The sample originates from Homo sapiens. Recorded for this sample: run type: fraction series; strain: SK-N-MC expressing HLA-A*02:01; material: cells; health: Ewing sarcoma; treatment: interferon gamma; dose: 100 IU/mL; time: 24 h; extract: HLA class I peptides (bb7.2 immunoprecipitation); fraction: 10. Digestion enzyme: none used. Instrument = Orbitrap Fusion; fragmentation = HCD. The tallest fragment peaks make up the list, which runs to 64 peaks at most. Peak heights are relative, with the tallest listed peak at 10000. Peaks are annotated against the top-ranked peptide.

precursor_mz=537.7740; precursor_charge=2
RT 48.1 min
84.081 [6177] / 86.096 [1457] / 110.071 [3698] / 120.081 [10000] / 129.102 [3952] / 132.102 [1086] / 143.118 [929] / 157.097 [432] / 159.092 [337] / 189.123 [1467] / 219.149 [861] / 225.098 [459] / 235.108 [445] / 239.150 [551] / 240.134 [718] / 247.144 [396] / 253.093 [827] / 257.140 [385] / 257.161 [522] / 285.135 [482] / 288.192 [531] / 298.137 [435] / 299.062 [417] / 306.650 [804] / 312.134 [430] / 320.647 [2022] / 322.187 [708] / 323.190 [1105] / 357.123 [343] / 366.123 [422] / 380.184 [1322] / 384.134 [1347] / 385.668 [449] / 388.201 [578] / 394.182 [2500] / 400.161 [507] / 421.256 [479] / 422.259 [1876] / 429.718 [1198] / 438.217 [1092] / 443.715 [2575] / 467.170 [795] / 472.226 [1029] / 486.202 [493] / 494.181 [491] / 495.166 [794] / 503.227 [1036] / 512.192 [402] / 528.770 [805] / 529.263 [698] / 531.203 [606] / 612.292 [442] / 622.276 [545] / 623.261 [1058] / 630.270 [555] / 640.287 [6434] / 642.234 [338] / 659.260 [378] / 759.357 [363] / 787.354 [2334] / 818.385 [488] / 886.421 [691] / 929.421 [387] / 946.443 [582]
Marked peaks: [(84.081, "imm. K-NH3"), (86.096, "imm. L/I"), (110.071, "imm. H"), (120.081, "imm. F"), (129.102, "int(VG-CO)"), (132.102, "y1"), (157.097, "int(VG)"), (189.123, "y2"), (219.149, "int(FV-CO)"), (225.098, "int(DH-CO)"), (239.150, "b2-H2O"), (240.134, "b2-NH3"), (247.144, "int(FV)"), (253.093, "int(DH)"), (257.140, "int(HF-CO)"), (257.161, "b2"), (285.135, "int(HF)"), (288.192, "y3"), (312.134, "b5-NH3++"), (320.647, "b5++"), (384.134, "int(MDH)"), (385.668, "b6-NH3++"), (388.201, "b3"), (394.182, "b6++"), (400.161, "int(DHF)"), (443.715, "b7++"), (472.226, "b8++"), (486.202, "b4-NH3"), (503.227, "b4"), (512.192, "int(QMDH)"), (528.770, "parent-H2O++"), (529.263, "parent-NH3++"), (531.203, "int(MDHF)"), (612.292, "a5"), (622.276, "b5-H2O"), (623.261, "b5-NH3"), (640.287, "b5"), (759.357, "a6"), (787.354, "b6"), (818.385, "y7"), (886.421, "b7"), (929.421, "y8-NH3"), (946.443, "y8")]
Top candidate: KQMDHFVGL
Confidence: 99%
Modified residues: none
Monoisotopic mass: 1073.5328 Da
Mass error: +0.6 ppm
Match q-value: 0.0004
Source protein: Neurofibromin (NF1, P21359)
Position in protein: 2372-2380
Species: Homo sapiens